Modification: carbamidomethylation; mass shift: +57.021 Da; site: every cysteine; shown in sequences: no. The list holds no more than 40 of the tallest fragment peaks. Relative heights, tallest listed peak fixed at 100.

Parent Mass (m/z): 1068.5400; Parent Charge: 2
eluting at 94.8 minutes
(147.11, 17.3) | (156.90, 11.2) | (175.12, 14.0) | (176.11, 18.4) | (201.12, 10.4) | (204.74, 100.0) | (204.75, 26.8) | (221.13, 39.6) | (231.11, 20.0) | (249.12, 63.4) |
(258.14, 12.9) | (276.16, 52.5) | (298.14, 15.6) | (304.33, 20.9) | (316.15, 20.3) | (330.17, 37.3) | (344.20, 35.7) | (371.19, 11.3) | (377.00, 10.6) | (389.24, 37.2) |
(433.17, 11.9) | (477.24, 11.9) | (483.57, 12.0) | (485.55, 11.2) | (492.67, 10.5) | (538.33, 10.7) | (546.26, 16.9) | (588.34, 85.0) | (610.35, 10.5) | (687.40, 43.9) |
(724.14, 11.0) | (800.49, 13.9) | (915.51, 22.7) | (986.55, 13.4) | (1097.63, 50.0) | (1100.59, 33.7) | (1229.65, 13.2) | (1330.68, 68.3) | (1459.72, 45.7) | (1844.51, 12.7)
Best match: FTIDSLETENADLVAQIEK [99%]
Molecular formula: C93H150N22O35
Theoretical neutral mass: 2135.0634 Da
Share of listed intensity explained: 68%
Observed mass: 2135.065 Da
Stretches of unproven order: F1-T2, I3-D4, S5-L6, A15-Q16
Peak labels: y1 at 147.11, SL internal at 201.12, a2 at 221.13, b2-H2O at 231.11, b2 at 249.12, y2-H2O at 258.14, y2 at 276.16, IDS-H2O internal at 298.14, IDS internal at 316.15, TID internal at 330.17, b3-H2O at 344.20, QIE internal at 371.19, y3 at 389.24, b4 at 477.24, b5-H2O at 546.26, y5 at 588.34, y6 at 687.40, y7 at 800.49, y8 at 915.51, y9 at 986.55, y10 at 1100.59, y11 at 1229.65, y12 at 1330.68, y13 at 1459.72

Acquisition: Enzyme used for proteolysis: trypsin. Data were collected on Q Exactive.